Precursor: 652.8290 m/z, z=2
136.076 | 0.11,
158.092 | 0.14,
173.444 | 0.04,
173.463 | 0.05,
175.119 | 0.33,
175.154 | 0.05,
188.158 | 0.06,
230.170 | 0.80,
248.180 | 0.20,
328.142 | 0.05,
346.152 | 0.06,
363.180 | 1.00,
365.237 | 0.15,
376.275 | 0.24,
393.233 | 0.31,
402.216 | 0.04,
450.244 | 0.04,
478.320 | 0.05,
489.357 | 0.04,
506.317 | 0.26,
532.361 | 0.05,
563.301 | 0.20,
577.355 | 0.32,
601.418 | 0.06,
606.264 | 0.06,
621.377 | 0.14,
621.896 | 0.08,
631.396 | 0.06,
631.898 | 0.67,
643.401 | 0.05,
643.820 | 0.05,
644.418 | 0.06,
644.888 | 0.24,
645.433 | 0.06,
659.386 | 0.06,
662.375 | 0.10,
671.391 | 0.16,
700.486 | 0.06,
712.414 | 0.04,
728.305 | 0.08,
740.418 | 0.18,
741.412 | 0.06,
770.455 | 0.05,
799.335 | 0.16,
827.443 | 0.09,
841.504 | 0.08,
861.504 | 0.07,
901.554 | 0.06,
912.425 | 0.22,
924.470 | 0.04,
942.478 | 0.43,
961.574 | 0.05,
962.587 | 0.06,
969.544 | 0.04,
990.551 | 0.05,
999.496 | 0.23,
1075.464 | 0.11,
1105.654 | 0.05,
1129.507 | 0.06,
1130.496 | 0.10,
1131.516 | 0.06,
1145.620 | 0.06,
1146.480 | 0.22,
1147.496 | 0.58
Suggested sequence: (tmt)-YLAYSDGMR, firm, 99%
Theoretical neutral mass: 1303.6434 Da
Bond coverage: 8 of 8
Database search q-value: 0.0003
Precursor neutral mass: 1303.643 Da
Peak identities:
- y1, 175.12
- y3, 363.18
- y6, 728.31
- y7, 799.34
- y8, 912.43
- b1, 393.23
- b2, 506.32
- b3, 577.36
- b4, 740.42
- b5, 827.44
- b6, 942.48
- b7, 999.50
- y1-17, 158.09
- y3-17, 346.15
- b6-18, 924.47
- a1, 365.24
- a2, 478.32
- precursor-18^2, 643.82
- immonium Y, 136.08
- intact tag, 230.17

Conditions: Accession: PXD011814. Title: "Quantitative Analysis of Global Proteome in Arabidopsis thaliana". Source species: Arabidopsis thaliana. Sample details: material: seedling. Protease: trypsin. How were the spectra acquired? On Q Exactive, using HCD.